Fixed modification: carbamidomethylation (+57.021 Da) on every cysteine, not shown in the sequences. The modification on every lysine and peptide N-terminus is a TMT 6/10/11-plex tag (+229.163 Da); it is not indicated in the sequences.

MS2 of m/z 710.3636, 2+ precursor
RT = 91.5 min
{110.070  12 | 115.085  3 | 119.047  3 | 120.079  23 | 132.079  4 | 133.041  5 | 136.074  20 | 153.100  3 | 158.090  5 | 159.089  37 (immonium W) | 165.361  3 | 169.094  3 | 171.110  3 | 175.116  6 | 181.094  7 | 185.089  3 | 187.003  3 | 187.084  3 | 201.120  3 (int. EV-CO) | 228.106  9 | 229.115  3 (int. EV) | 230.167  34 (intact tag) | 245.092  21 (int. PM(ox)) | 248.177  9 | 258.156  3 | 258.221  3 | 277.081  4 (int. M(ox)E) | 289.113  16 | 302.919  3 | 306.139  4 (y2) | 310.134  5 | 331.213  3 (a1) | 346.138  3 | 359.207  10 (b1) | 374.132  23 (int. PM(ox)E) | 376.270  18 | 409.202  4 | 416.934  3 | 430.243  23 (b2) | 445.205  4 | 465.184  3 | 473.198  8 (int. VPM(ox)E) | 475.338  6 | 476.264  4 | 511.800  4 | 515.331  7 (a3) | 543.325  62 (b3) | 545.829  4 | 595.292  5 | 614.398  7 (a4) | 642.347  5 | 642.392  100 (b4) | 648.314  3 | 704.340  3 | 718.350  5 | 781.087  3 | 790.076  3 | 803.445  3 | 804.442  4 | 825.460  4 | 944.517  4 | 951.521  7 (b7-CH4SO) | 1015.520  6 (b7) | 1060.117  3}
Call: EAIVPM(ox)EVWT
Assignment confidence: very strong
Precursor error: -13.5 ppm; Share of listed intensity explained: 59%; Bonds covered: 6 of 9; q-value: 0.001; Species: Mus musculus; Neutral mass: 1418.713 Da; Residues the ladder does not order: P5-E7, W9-T10

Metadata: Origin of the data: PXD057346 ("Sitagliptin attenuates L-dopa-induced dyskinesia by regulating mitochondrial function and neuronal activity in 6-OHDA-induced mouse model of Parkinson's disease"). The biological source of the sample is Mus musculus. Sample details: run type: fraction series; material: striatum; mixed conditions: vehicle + L-dopa and sitagliptin + L-dopa; fraction: fraction 09. The protease used was trypsin. Instrument = Orbitrap Exploris 240; fragmentation = HCD.